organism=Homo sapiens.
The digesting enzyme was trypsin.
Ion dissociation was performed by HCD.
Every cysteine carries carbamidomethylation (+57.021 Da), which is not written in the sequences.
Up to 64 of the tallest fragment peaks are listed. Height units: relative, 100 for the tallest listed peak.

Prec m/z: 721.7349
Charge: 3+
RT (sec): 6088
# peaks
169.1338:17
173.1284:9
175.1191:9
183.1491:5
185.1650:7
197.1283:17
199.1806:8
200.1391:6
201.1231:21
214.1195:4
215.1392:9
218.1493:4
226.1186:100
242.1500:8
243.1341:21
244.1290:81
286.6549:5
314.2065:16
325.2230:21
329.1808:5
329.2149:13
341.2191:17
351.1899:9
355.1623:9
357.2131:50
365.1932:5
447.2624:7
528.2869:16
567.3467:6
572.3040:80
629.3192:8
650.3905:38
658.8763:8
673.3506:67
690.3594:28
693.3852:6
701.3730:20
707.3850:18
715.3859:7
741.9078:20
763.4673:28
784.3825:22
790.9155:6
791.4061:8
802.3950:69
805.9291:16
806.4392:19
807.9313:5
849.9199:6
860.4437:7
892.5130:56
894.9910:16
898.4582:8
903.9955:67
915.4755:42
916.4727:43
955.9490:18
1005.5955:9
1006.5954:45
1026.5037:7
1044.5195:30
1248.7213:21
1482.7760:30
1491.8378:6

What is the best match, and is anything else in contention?
[Carbamyl]-SLLPVKPVEIEIETPEQAK [confident, 99%]

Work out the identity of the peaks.
PV-CO internal (169.1338); PV internal (197.1283); y(2)-H2O (200.1391); y(2)-NH3 (201.1231); EI-CO internal (215.1392); y(2) (218.1493); b(2)-H2O (226.1186); EI internal (243.1341); b(2) (244.1290); y(5)(2+) (286.6549); PVK internal (325.2230); y(3)-NH3 (329.1808); a(3) (329.2149); b(6)(2+) (341.2191); PEQ internal (355.1623); b(3) (357.2131); y(5) (572.3040); PVKPVE internal (650.3905); y(6) (673.3506); y(7)-H2O (784.3825); y(7) (802.3950); y(14)(2+) (805.9291); y(16)-H2O(2+) (894.9910); y(8)-NH3 (898.4582); y(16)(2+) (903.9955); y(8) (915.4755); y(8)+i (916.4727); b(9) (1006.5954); y(9)-H2O (1026.5037); y(9) (1044.5195); b(11) (1248.7213); y(13) (1482.7760)

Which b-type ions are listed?
b2, b3, b6, b9 and b11.